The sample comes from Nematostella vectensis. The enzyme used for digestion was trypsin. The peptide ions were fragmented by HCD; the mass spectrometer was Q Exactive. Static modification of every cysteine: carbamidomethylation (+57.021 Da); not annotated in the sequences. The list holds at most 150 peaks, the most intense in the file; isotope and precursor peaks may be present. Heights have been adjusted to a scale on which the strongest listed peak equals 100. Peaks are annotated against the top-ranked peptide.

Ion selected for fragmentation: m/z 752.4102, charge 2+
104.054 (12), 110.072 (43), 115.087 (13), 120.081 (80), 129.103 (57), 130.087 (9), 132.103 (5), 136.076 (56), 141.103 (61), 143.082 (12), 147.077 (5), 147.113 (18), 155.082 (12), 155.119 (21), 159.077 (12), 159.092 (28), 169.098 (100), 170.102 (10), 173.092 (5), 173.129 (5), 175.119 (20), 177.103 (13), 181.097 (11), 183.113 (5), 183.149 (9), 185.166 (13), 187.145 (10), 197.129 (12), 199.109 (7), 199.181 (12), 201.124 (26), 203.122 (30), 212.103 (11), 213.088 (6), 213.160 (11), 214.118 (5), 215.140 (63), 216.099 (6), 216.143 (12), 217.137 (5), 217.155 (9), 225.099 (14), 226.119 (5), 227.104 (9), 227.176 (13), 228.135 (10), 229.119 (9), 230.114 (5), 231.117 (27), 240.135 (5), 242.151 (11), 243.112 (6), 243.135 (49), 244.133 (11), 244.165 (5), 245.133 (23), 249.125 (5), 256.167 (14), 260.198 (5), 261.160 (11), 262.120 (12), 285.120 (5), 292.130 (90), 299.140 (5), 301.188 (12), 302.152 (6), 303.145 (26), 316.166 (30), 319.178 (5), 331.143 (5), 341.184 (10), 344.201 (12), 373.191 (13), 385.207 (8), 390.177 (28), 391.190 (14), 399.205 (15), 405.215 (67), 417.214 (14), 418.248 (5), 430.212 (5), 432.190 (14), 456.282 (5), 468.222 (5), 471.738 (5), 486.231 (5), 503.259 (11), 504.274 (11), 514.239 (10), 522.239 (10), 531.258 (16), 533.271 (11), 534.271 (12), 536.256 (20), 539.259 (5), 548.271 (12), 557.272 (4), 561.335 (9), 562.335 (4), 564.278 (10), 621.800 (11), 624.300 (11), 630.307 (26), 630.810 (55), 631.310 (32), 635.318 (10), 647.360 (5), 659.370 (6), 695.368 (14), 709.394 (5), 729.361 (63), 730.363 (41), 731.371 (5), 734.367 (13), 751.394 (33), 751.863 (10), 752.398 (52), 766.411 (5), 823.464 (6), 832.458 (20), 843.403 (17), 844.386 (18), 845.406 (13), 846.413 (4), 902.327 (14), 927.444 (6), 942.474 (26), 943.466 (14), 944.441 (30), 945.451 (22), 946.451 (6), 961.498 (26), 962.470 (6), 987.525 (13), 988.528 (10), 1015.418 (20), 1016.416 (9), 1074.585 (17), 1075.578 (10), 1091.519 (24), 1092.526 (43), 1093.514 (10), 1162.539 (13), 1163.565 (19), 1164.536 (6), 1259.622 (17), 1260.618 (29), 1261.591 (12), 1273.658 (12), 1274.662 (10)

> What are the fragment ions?
104.05 = immonium M; 120.08 = immonium F; 129.10 = y1-H2O; 130.09 = y1-NH3; 147.11 = y1; 203.12 = a2; 231.12 = b2; 244.17 = y2; 301.19 = y3; 302.15 = b3; 430.21 = b5; 561.34 = y5; 562.34 = y5 M+1; 729.36 = b8; 730.36 = b8 M+1; 731.37 = b8 M+2; 752.40 = parent^2; 832.46 = y8; 844.39 = b9; 943.47 = b10; 961.50 = y9; 1074.59 = y10; 1260.62 = b13; 1273.66 = y13; 1274.66 = y13 M+1

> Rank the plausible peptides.
VMAGALEGDVFIGPK (prob. 90%)

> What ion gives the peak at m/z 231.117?
m/z 231.117, ion b2, the first 2 residues (VM), charge 1+.

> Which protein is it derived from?
Beta-centractin (NEMVEDRAFT_v1g159077, A7RID7), residues 47 to 61.

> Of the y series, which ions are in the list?
y1, y2, y3, y5, y8, y9, y10 and y13.